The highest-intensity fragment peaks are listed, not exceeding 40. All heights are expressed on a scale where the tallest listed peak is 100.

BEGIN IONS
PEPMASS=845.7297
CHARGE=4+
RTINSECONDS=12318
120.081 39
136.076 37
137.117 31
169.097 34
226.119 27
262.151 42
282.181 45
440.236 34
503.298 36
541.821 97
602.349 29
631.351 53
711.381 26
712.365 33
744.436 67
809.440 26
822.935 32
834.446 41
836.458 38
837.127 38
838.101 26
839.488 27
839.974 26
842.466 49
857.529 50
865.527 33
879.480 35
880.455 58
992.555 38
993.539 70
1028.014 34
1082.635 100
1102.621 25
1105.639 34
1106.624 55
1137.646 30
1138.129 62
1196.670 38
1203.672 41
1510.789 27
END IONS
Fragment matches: internal-PA = 169.097, internal-PQ = 226.119, y2+ = 262.151, internal-PAL = 282.181, y4+ = 503.298, y9++ = 541.821, y5+ = 631.351, b6+ = 711.381, y6+ = 744.436, y7+ = 857.529, b8+ = 879.480, b9+ = 992.555, y9+ = 1082.635, b10+ = 1105.639, y20++ = 1137.646, y10+ = 1196.670, y13+ = 1510.789
Peptide matches:
* QVIQQNPALLPALLQQLGQENPQLLQQISR via the M+1 peak	likely, 70%
Precursor neutral mass: 3378.890 Da (M+1 peak)

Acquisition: The analysed material came from Homo sapiens. Sample conditions: material: prostate tissue, FFPE radical prostatectomy; extract: whole cell protein extract, FASP digest; method: super-SILAC spike-in, SAX fractionation, Q Exactive. Proteins were digested with trypsin. Fragmentation type: HCD.